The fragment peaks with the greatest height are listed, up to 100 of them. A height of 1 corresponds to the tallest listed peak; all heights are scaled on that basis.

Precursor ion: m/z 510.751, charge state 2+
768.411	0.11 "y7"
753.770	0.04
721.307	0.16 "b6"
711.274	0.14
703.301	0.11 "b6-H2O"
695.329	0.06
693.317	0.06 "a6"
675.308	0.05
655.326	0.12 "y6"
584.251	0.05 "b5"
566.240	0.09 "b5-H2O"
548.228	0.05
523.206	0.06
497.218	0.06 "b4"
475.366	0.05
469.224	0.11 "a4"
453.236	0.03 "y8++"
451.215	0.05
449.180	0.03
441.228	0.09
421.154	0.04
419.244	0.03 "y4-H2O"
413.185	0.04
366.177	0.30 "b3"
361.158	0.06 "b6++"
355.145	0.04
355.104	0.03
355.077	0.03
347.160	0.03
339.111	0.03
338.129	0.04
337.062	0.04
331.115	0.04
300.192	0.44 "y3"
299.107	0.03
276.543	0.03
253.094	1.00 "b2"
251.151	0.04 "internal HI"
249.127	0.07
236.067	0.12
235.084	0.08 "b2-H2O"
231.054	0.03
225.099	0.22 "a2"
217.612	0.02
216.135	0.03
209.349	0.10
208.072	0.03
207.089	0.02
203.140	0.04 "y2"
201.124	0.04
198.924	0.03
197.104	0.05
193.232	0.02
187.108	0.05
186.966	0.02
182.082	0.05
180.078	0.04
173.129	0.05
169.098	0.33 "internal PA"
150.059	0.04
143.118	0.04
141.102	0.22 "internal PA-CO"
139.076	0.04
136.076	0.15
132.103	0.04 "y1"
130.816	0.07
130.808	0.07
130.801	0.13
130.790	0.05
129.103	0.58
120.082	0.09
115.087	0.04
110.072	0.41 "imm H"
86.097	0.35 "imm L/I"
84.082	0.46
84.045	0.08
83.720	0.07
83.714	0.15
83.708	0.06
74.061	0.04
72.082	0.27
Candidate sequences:
  DHIMSHPAL 99%
Formula: C44H69N13O13S
Calculated mass: 1019.4859 Da
Explained intensity: 51%
Cleavages seen: 8 of 8
Source protein: tRNA:m(4)X modification enzyme TRM13 homolog (TRMT13, Q9NUP7)
Position in protein: 139-147
Protein's organism: Homo sapiens
Order taken from the database: none

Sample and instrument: This sample is of Homo sapiens origin. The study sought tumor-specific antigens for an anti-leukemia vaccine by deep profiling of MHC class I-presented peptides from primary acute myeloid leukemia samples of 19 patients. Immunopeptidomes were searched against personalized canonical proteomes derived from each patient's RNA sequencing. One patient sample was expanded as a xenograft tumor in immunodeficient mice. Experimental condition: material: leukemic blasts; clinical group: acute myeloid leukemia; extract: MHC class I peptides. There was no protease digestion in this experiment. The instrument used was Q Exactive HF.